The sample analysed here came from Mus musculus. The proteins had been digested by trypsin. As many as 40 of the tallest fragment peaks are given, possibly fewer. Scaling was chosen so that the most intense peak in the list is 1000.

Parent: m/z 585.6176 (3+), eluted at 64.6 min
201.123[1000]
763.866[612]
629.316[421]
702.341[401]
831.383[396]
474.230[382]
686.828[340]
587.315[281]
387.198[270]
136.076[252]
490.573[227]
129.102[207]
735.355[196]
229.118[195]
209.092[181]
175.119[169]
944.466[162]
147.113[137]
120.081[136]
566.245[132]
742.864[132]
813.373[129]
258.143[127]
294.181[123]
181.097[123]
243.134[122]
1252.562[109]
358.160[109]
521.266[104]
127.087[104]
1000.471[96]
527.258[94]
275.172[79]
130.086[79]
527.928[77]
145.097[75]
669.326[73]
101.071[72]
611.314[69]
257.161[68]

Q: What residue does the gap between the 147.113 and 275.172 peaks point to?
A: Gap: 128.059 | Match: glutamine (Q) | Residue mass: 128.059

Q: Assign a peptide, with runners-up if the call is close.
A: DLGPDTRPPEC[Carbamidomethyl]IEQK (confidence 99%)

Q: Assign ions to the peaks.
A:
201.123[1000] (a2)
763.866[612] (y13++)
629.316[421] (y10++)
702.341[401] (unassigned)
831.383[396] (unassigned)
474.230[382] (unassigned)
686.828[340] (y11++)
587.315[281] (unassigned)
387.198[270] (unassigned)
136.076[252] (unassigned)
490.573[227] (y12+++)
129.102[207] (y1-H2O)
735.355[196] (y12++)
229.118[195] (b2)
209.092[181] (unassigned)
175.119[169] (unassigned)
944.466[162] (unassigned)
147.113[137] (y1)
120.081[136] (unassigned)
566.245[132] (unassigned)
742.864[132] (unassigned)
813.373[129] (unassigned)
258.143[127] (a3)
294.181[123] (unassigned)
181.097[123] (unassigned)
243.134[122] (internal IE)
1252.562[109] (unassigned)
358.160[109] (unassigned)
521.266[104] (unassigned)
127.087[104] (unassigned)
1000.471[96] (y8)
527.258[94] (unassigned)
275.172[79] (y2)
130.086[79] (y1-NH3)
527.928[77] (unassigned)
145.097[75] (unassigned)
669.326[73] (unassigned)
101.071[72] (immonium Q)
611.314[69] (unassigned)
257.161[68] (y2-H2O)
Probably co-isolated: EPIEDLSPDR, 2+, precursor 585.79. Ions: y1 175.119, y3 387.198, y4 474.230, y5 587.315, y6 702.341, y7 831.383, y8 944.466